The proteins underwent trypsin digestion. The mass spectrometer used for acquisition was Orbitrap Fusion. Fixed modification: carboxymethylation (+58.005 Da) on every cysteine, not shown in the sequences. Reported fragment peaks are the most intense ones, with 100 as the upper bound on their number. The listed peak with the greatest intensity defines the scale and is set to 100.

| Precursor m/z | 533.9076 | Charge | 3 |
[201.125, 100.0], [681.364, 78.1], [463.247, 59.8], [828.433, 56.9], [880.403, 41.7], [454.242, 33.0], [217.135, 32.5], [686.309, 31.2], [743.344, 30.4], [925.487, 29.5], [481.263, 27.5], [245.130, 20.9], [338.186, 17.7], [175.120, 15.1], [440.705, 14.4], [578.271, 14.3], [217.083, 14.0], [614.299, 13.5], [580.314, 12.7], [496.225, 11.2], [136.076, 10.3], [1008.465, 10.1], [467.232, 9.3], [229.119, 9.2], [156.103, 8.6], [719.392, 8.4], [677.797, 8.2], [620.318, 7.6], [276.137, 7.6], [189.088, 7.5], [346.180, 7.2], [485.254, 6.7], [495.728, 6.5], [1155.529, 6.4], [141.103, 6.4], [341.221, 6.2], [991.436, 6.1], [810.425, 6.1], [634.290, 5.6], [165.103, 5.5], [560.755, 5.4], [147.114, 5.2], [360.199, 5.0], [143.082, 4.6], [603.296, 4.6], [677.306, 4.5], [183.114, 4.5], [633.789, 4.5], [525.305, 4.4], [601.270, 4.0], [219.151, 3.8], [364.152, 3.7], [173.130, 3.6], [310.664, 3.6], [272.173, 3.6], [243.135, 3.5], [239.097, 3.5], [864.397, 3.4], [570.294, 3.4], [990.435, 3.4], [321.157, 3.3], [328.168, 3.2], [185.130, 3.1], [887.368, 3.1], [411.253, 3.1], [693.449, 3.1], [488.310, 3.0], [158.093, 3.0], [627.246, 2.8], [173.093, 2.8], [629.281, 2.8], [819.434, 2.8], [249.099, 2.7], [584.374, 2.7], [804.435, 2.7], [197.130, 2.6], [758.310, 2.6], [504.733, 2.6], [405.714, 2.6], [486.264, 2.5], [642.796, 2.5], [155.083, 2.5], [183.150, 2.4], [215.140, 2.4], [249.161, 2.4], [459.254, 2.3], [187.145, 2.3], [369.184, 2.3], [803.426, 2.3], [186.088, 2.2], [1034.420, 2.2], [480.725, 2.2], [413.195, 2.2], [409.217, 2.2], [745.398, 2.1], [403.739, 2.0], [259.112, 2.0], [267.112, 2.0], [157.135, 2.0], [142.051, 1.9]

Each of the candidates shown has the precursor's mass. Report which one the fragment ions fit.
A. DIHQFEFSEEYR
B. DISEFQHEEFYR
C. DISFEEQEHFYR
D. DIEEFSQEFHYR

DISEFQHEEFYR (B). The b and y ion matches total 6 for A, 14 for B, 8 for C and 4 for D.

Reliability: 99%
Matched peaks:
m/z 175.120: y1
m/z 338.186: y2
m/z 485.254: y3
m/z 243.135: y3++
m/z 614.299: y4
m/z 743.344: y5
m/z 880.403: y6
m/z 440.705: y6++
m/z 1008.465: y7
m/z 504.733: y7++
m/z 1155.529: y8
m/z 578.271: y8++
m/z 642.796: y9++
m/z 686.309: y10++
m/z 229.119: b2
m/z 158.093: y1-NH3
m/z 321.157: y2-NH3
m/z 991.436: y7-NH3
m/z 495.728: y7-H2O++
m/z 496.225: y7-NH3++
m/z 633.789: y9-H2O++
m/z 677.306: y10-H2O++
m/z 677.797: y10-NH3++
m/z 201.125: a2
m/z 364.152: internal SEF
m/z 413.195: internal FQH
m/z 136.076: imm(Y)
m/z 634.290: y9-H2O++ isotope
Probable co-eluting peptide: AAPFTLEYR/2 at m/z 534.28, with b2 143.082, y3 467.232, y4 580.314, y5 681.364, y6 828.433, y7 925.487